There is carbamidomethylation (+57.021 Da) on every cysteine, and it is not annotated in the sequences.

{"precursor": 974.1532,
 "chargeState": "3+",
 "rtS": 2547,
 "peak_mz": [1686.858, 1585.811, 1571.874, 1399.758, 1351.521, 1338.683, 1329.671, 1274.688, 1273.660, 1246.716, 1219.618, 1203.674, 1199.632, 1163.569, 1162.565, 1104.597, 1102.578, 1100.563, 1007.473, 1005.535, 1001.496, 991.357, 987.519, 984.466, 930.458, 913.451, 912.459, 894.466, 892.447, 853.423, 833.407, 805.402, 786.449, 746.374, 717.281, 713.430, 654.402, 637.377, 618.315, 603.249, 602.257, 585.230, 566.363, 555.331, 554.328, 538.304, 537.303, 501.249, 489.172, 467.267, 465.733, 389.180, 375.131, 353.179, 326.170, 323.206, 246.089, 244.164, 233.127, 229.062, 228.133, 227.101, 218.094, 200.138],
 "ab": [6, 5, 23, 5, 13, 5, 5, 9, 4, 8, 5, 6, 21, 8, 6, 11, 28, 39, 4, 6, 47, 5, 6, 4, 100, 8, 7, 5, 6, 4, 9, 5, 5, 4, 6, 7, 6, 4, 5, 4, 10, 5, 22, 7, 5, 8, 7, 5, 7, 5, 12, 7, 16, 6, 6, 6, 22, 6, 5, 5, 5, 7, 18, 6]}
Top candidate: NMENLDPLGIHTGESIVVAPSQTLNDR (almost certain, 99%)
PTMs: none
Chemical formula: C123H202N36O44S
Theoretical neutral mass: 2919.4396 Da
Precursor error: -0.6 ppm
Backbone bonds with an ion: 16 of 26
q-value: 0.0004
Organism: Homo sapiens
Precursor neutral mass: 2919.438 Da
Termini: one end was not made by the enzyme
Order taken from the database: N1-M2, P7-I10, G13-E14, S15-I16, T23-R27
Marked peaks: 200.14 -> NL-CO internal, 218.09 -> a2, 228.13 -> NL internal, 229.06 -> b2-NH3, 246.09 -> b2, 326.17 -> LDP internal, 375.13 -> b3, 465.73 -> y8++, 489.17 -> b4, 501.25 -> y9++, 585.23 -> b5-NH3, 602.26 -> b5, 618.32 -> y5, 717.28 -> b6, 746.37 -> y6, 833.41 -> y7, 912.46 -> y17++, 930.46 -> y8, 984.47 -> y9-NH3, 1001.50 -> y9, 1100.56 -> y10, 1102.58 -> y21++, 1199.63 -> y11, 1273.66 -> y24++, 1329.67 -> y25-NH3++, 1399.76 -> y13, 1585.81 -> y15, 1686.86 -> y16

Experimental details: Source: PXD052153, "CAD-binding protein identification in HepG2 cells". The sample was obtained from Homo sapiens. Conditions of this sample: strain: HepG2; material: cell lysate; genotype: stable expression of FLAG-tagged CAD; treatment: pull-down with bait FLAG-CAD; extract: anti-FLAG M2 affinity purification, on-bead tryptic digest. Protease for the digest: trypsin. Acquisition: HCD on Q Exactive.